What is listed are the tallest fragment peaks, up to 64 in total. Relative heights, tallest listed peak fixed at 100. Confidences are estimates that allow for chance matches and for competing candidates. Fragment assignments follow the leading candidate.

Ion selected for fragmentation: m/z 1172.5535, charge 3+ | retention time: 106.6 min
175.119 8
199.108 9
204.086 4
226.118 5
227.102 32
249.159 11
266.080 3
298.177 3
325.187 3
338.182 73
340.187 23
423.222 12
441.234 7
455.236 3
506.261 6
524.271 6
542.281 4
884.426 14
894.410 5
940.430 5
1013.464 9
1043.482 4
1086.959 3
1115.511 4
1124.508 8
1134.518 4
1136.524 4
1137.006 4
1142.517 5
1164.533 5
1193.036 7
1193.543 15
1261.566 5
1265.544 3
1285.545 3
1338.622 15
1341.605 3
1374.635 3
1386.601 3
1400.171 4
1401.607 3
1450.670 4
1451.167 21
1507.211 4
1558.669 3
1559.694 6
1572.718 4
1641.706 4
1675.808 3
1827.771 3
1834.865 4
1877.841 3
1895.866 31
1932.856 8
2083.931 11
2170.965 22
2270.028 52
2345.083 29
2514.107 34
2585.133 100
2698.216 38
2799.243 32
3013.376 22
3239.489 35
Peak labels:
ion	m/z
y1	175.119
y2	338.182
y8	884.426
y9	1013.464
y10	1142.517
y12	1338.622
y17	1895.866
y19	2083.931
y20	2170.965
y21	2270.028
y22^2	1193.036
y23	2514.107
y24	2585.133
y25	2698.216
y26	2799.243
y27^2	1450.670
y28	3013.376
y28^2	1507.211
y30	3239.489
y10-H2O	1124.508
y17-H2O	1877.841
a2	249.159
int PE-CO	199.108
int PE	227.102
int PEL	340.187
int PELT	441.234
int PELTT	542.281
y22^2 isotope	1193.543
Match: LYPELTTIAEDVSGMPGSC[Carbamidomethyl]RPVEEGGIGFDYR (confidence 99%)
Modifications: carbamidomethylation on C19; Intensity explained: 76%; Bonds covered: 18 of 31; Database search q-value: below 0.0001; Protein: 1,4-alpha-glucan branching enzyme (g.36444, A0A1B6GZP8); Precursor neutral mass: 3514.639 Da

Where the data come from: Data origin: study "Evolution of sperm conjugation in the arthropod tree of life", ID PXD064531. Experimental condition: organism: Cuerna striata; material: spermatostyles (pooled from several males); extract: SDS-PAGE gel slice, in-gel tryptic digest; fraction: gel slice 3. Peptides were produced with trypsin as the protease. For these measurements the instrument was Orbitrap Fusion Lumos.